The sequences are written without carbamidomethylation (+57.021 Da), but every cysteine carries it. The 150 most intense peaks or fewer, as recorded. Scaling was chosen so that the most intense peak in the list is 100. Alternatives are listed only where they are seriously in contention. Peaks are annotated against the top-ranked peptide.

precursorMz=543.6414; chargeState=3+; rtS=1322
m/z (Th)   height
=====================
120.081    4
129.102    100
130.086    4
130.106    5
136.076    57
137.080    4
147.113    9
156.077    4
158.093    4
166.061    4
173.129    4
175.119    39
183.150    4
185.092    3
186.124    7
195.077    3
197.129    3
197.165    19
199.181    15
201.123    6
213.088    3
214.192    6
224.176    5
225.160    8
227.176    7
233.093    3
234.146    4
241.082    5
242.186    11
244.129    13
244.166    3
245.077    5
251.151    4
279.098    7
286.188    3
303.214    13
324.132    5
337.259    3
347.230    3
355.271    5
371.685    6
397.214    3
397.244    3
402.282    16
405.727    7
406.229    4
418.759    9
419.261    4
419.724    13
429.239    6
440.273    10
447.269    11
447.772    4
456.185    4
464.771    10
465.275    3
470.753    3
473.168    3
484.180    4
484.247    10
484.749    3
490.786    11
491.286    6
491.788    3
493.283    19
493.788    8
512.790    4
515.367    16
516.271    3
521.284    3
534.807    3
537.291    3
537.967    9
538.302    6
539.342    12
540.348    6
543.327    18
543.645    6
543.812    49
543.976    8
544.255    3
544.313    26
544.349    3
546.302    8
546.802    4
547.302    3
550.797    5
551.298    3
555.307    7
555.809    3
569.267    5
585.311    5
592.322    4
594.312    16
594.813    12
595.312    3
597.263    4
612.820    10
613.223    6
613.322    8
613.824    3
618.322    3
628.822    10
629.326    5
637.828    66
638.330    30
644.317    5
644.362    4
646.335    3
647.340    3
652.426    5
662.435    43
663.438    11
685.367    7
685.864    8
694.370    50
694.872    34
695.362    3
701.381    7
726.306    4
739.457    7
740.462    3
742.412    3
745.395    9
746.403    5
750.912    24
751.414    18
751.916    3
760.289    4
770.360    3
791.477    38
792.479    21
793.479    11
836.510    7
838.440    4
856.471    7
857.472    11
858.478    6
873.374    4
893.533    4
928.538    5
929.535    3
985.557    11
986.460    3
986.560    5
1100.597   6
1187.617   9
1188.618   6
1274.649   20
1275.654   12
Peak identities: y1 +R (175.119) | y2 +K (303.214) | y3 +V (402.282) | y4 +I (515.367) | y5 +F (662.435) | y6 +E (791.477) | y7 +H (928.538) | y7 2+ (464.771) | y8 +G (985.557) | y8 2+ (493.283) | y9 2+ +D (550.797) | y10 +S (1187.617) | y10 2+ (594.312) | y11 +S (1274.649) | y11 2+ (637.828) | y12 2+ +I (694.370) | y13 2+ +L (750.912) | b2 +KL (242.186) | b3 +I (355.271) | b6 +SSD (644.362) | b7 +G (701.381) | b8 +H (838.440) | b8 2+ (419.724) | b9 2+ +E (484.247) | y1-NH3 (158.093) | y2-NH3 (286.188) | y10-H2O 2+ (585.311) | y11-H2O 2+ (628.822) | y12-H2O 2+ (685.367) | y12-NH3 2+ (685.864) | b2-H2O (224.176) | b2-NH3 (225.160) | b3-H2O (337.259) | a2 (214.192) | precursor-NH3 3+ (537.967) | precursor 3+ (543.645) | internal-IS-CO (173.129) | internal-LI-CO (199.181) | internal-IS (201.123) | internal-LI (227.176) | internal-GHE (324.132) | Imm-F (120.081) | y7 2+ 13C (465.275) | b9 2+ 13C (484.749) | y8 2+ 13C (493.788) | precursor-NH3 3+ 13C (538.302) | precursor 3+ 13C (543.976) | y9 2+ 13C (551.298) | y10 2+ 13C (594.813) | y10 2+ 13C2 (595.312) | y11-H2O 2+ 13C (629.326) | y11 2+ 13C (638.330) | y5 13C (663.438) | y12 2+ 13C (694.872) | y13 2+ 13C (751.414) | y13 2+ 13C2 (751.916) | y6 13C (792.479) | y6 13C2 (793.479) | y7 13C (929.535) | y8 13C (986.560) | y10 13C (1188.618) | y11 13C (1275.654)
Best candidate: KLISSDGHEFIVKR (99%)
PTMs: none; Elemental formula: C73H121N21O21; Error: -1.4 ppm; Taxon: Homo sapiens; Measured neutral mass: 1627.902 Da; Stretches of unproven order: none

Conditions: The sample was prepared from Homo sapiens. The sample: clinical group: histologically normal; time: adult; material: natural killer cells; extract: basic reversed-phase peptide fractionation; method: basic reversed-phase fractionation, LTQ Orbitrap Elite; fraction: 08. The peptide ions were fragmented by HCD.